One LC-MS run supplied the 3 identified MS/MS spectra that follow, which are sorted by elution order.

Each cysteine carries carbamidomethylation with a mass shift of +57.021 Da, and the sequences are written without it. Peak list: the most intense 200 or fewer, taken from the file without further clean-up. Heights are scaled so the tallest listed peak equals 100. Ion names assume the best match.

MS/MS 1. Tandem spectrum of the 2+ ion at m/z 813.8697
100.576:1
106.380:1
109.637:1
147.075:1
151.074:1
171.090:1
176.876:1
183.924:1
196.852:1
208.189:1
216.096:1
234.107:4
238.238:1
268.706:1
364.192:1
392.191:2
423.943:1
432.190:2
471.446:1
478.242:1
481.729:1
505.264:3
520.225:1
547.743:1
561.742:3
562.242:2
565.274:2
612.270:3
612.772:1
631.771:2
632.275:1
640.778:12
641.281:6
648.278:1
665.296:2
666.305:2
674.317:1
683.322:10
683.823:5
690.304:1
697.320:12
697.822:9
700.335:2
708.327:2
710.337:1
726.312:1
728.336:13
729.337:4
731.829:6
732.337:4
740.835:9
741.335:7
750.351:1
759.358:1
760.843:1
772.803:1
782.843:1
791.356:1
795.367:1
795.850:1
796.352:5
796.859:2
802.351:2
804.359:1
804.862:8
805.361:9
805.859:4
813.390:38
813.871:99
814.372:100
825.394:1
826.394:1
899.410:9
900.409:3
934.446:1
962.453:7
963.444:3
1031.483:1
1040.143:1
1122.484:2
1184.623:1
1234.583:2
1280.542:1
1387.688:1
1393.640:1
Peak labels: y1 +Q at 147.075 | y2 +S at 234.107 | y5 +TGI at 505.264 | y6 +C at 665.296 | y7 +H at 802.351 | y8 +P at 899.410 | b4 at 478.242 | b5 +S at 565.274 | b6 +Y at 728.336 | b7 +P at 825.394 | b8 +H at 962.453 | b8^2+ at 481.729 | b9 +C at 1122.484 | b9^2+ at 561.742 | b10^2+ +T at 612.270 | b11 +G at 1280.542 | b11^2+ at 640.778 | b12 +I at 1393.640 | b12^2+ at 697.320 | b13^2+ +S at 740.835 | y2-H2O at 216.096 | y6-NH3 at 648.278 | b6-H2O at 710.337 | b11-H2O^2+ at 631.771 | b13-H2O^2+ at 731.829 | prec-H2O^2+ at 804.862 | prec-NH3^2+ at 805.361 | prec^2+ at 813.871 | int CTGI at 432.190 | int PHCTGI at 666.305 | b9^2+ 13C at 562.242 | b10^2+ 13C at 612.772 | b11-H2O^2+ 13C at 632.275 | b11^2+ 13C at 641.281 | b12^2+ 13C at 697.822 | b6 13C at 729.337 | b13-H2O^2+ 13C at 732.337 | b13^2+ 13C at 741.335 | prec-NH3^2+ 13C at 805.859 | prec^2+ 13C at 814.372 | y8 13C at 900.409
ID: ARSYSYPHCTGISQ (prob. 99%)
Mods: only the fixed ones | Molecular formula: C69H103N21O23S | Intensity explained: 78% | Backbone bonds with an ion: 10 of 13 | Measured neutral mass: 1625.725 Da

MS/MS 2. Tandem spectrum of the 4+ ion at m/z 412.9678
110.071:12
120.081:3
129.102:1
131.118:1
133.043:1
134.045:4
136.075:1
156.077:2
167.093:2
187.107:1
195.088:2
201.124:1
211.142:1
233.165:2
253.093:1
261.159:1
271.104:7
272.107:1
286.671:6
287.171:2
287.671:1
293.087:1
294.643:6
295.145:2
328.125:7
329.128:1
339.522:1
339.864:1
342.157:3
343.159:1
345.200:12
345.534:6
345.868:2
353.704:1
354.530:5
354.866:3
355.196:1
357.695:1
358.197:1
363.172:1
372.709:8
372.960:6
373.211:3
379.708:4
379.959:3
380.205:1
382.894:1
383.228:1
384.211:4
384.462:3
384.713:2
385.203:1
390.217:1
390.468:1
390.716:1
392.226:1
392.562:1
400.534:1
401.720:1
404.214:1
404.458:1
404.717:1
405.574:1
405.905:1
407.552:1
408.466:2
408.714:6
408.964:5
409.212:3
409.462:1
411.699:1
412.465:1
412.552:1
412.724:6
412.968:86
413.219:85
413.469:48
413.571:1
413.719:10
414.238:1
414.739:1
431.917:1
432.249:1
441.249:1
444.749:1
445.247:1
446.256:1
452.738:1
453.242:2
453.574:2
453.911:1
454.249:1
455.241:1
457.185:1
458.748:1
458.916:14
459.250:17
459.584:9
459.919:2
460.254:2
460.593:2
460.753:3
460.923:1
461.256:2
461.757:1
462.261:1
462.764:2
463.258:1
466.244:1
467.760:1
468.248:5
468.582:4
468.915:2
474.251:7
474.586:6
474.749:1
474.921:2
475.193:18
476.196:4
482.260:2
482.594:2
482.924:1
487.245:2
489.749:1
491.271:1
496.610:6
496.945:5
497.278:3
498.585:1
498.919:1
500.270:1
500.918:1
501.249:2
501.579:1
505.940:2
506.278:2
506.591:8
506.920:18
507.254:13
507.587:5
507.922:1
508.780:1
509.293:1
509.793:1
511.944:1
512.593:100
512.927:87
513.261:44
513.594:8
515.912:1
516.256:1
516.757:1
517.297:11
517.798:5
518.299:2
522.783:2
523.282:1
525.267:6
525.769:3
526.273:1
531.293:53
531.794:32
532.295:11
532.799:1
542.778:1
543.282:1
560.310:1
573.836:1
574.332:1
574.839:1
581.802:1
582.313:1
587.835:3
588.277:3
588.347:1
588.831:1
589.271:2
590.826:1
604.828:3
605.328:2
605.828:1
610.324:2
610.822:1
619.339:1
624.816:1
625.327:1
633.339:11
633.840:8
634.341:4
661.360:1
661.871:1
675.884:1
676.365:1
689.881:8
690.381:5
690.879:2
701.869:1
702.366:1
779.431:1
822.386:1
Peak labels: y1 +D at 134.045 | y2 +H at 271.104 | y3 +G at 328.125 | y4 +F at 475.193 | y5 +L at 588.277 | y5^2+ at 294.643 | y6^2+ +H at 363.172 | y7 +P at 822.386 | y8^2+ +R at 489.749 | y9^2+ +A at 525.267 | y11^2+ +GL at 610.324 | y12^3+ +R at 459.250 | y13^3+ +C at 512.593 | b4 at 487.245 | b8^2+ at 462.764 | b9^2+ +H at 531.293 | b9^3+ at 354.530 | b10^2+ +L at 587.835 | b10^3+ at 392.226 | b11^3+ +F at 441.249 | b12^2+ +G at 689.881 | b13^3+ +H at 505.940 | y2-H2O at 253.093 | y4-H2O at 457.185 | b5-H2O at 582.313 | b9-NH3^2+ at 522.783 | prec-H2O^4+ at 408.466 | prec-NH3^4+ at 408.714 | prec^4+ at 412.968 | int GH-CO at 167.093 | int GH at 195.088 | int LF-CO at 233.165 | int LF at 261.159 | int FGH at 342.157 | int HLFG at 455.241 | int ARPH at 462.261 | imm(H) at 110.071 | imm(F) at 120.081 | imm(C(cam)) at 133.043 | y2 13C at 272.107 | y5^2+ 13C at 295.145 | y3 13C at 329.128 | int FGH 13C at 343.159 | b9^3+ 13C at 354.866 | b10^3+ 13C at 392.562 | prec-NH3^4+ 13C at 408.964 | prec-NH3^4+ 13C2 at 409.212 | prec-NH3^4+ 13C3 at 409.462 | prec^4+ 13C at 413.219 | prec^4+ 13C2 at 413.469 | prec^4+ 13C3 at 413.719 | y12^3+ 13C at 459.584 | y12^3+ 13C2 at 459.919 | y12^3+ 13C3 at 460.254 | y4 13C at 476.196 | b13^3+ 13C at 506.278 | y13^3+ 13C at 512.927 | y13^3+ 13C2 at 513.261 | y13^3+ 13C3 at 513.594 | b9-NH3^2+ 13C at 523.282 | y9^2+ 13C at 525.769 | y9^2+ 13C2 at 526.273 | b9^2+ 13C at 531.794 | b9^2+ 13C2 at 532.295 | b9^2+ 13C3 at 532.799 | y11^2+ 13C at 610.822 | b12^2+ 13C at 690.381 | b12^2+ 13C2 at 690.879
ID: LCRGLARPHLFGHD (prob. 99%)
Mods: only the fixed ones | Molecular formula: C72H113N25O18S | Intensity explained: 71% | Backbone bonds with an ion: 13 of 13 | Measured neutral mass: 1647.842 Da

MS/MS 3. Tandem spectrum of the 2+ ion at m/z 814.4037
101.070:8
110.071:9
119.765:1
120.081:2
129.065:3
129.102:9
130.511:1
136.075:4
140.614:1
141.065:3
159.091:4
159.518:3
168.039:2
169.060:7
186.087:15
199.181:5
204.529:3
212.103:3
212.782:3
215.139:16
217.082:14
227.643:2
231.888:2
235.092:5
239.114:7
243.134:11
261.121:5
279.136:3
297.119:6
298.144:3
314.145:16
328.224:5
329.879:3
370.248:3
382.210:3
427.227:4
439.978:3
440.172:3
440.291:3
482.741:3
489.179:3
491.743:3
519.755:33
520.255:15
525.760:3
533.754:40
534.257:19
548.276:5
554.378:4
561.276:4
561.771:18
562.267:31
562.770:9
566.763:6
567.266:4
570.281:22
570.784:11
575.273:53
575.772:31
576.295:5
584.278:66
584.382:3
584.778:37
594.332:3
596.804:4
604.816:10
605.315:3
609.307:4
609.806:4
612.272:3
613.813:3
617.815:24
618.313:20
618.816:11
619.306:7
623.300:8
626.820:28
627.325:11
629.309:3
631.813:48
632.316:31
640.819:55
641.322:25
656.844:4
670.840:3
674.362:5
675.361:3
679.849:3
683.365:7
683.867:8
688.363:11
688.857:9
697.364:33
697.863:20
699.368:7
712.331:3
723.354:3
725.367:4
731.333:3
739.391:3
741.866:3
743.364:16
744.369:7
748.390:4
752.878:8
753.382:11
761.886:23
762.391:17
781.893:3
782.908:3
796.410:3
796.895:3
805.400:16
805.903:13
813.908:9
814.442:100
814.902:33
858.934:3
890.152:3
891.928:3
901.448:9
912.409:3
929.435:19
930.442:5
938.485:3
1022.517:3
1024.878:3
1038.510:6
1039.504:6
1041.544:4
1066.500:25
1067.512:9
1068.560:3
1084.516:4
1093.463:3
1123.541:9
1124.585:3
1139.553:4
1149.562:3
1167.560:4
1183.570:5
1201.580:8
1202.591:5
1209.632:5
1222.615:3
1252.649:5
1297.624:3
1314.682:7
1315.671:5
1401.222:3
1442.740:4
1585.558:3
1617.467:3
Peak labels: y2 +ES at 235.092 | y6 at 699.368 | y8 +RW at 1041.544 | y9 +C at 1201.580 | y10 +I at 1314.682 | y11 +Q at 1442.740 | b2 +GQ at 186.087 | b3 +Q at 314.145 | b4 +I at 427.227 | b6 +CR at 743.364 | b7 +W at 929.435 | b8 +H at 1066.500 | b8^2+ at 533.754 | b9 +T at 1167.560 | b9^2+ at 584.278 | b10^2+ +L at 640.819 | b11^2+ +L at 697.364 | b12^2+ +E at 761.886 | y2-H2O at 217.082 | y9-H2O at 1183.570 | y10-NH3 at 1297.624 | b2-NH3 at 169.060 | b3-NH3 at 297.119 | b7-NH3 at 912.409 | b9-H2O^2+ at 575.273 | b10-H2O^2+ at 631.813 | b11-H2O^2+ at 688.363 | b12-H2O^2+ at 752.878 | b12-NH3^2+ at 753.382 | a7 at 901.448 | a8 at 1038.510 | a9 at 1139.553 | prec-H2O^2+ at 805.400 | int TL at 215.139 | int HT at 239.114 | int LE at 243.134 | int TLL at 328.224 | imm(Q) at 101.070 | imm(H) at 110.071 | imm(W) at 159.091 | b8^2+ 13C at 534.257 | b9-H2O^2+ 13C at 575.772 | b9^2+ 13C at 584.778 | b10-H2O^2+ 13C at 632.316 | b10^2+ 13C at 641.322 | b11^2+ 13C at 697.863 | b6 13C at 744.369 | b12^2+ 13C at 762.391 | prec-H2O^2+ 13C at 805.903 | b7 13C at 930.442 | b8 13C at 1067.512 | y9 13C at 1202.591
ID: GQQICRWHTLLES (prob. 99%)
Mods: only the fixed ones | Molecular formula: C70H110N22O21S | Intensity explained: 54% | Backbone bonds with an ion: 11 of 12 | Measured neutral mass: 1626.793 Da

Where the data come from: Experimental condition: run type: standard. The fragmentation method was HCD. No biological sample was used; the peptides were synthesised.